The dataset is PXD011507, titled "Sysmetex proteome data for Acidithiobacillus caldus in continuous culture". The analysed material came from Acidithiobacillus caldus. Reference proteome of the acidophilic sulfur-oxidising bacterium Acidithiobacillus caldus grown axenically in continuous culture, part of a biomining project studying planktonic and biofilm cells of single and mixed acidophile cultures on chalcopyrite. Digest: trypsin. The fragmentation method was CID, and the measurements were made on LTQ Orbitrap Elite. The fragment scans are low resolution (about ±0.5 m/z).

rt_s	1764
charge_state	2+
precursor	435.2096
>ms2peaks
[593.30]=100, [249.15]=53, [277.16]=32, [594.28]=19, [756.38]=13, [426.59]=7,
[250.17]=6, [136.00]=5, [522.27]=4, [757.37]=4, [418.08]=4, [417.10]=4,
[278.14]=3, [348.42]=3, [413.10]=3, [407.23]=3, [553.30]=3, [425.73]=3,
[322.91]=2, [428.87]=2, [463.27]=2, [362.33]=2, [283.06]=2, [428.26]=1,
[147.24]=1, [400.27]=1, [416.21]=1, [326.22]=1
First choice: LYADMEK, 99%
Mods: none
Molecular formula: C38H60N8O13S
Precursor mass error: +5.3 ppm
Explained intensity: 78%
Backbone bonds with an ion: 5 of 6
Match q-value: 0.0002
Observed mass: 868.405 Da
Order not shown by the fragments: M5-E6
Fragment assignments:
| m/z | ion |
|---|---|
| 147.24 | y1 |
| 407.23 | y3 |
| 522.27 | y4 |
| 593.30 | y5 |
| 756.38 | y6 |
| 277.16 | b2 |
| 348.42 | b3 |
| 463.27 | b4 |
| 249.15 | a2 |
| 136.00 | immonium Y |
| 757.37 | y6 M+1 |